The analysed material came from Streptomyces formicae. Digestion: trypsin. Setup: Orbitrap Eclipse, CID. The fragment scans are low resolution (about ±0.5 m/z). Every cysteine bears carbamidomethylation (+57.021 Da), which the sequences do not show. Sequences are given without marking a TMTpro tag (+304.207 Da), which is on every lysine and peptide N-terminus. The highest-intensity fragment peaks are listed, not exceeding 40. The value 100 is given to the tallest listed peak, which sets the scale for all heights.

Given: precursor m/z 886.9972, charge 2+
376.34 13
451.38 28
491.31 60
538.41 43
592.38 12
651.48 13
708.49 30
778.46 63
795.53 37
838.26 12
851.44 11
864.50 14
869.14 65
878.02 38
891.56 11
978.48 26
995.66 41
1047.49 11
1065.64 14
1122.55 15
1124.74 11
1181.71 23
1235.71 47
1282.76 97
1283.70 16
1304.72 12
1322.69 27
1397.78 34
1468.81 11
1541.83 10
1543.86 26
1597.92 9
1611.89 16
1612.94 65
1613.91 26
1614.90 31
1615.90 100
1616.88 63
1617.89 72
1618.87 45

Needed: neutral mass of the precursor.
Take the m/z, subtract 1.00728, multiply what remains by 2, and you get 1771.980 Da.

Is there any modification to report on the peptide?
No reportable modification.

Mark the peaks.
376.34 -> b1 | 451.38 -> y1 | 491.31 -> b2 | 538.41 -> y2 | 592.38 -> b3 | 651.48 -> y3 | 708.49 -> y4 | 778.46 -> b5 | 795.53 -> y5 | 864.50 -> y6-H2O | 878.02 -> precursor-H2O++ | 891.56 -> b6 | 978.48 -> b7 | 995.66 -> y7 | 1047.49 -> b8-H2O | 1065.64 -> b8 | 1122.55 -> b9 | 1124.74 -> y8 | 1181.71 -> y9 | 1235.71 -> b10 | 1282.76 -> y10 | 1283.70 -> y10 M+1 | 1304.72 -> b11-H2O | 1322.69 -> b11 | 1397.78 -> y11

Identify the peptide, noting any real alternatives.
ADTGELSSGLSK
Probability correct: 99%

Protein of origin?
Putative RNA polymerase sigma factor (KY5_5390, A0A291QFS2), residues 217 to 228.

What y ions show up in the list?
y1, y2, y3, y4, y5, y7, y8, y9, y10 and y11.

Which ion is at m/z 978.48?
At m/z 978.48: b7, corresponding to the first 7 residues (ADTGELS), charge 1+.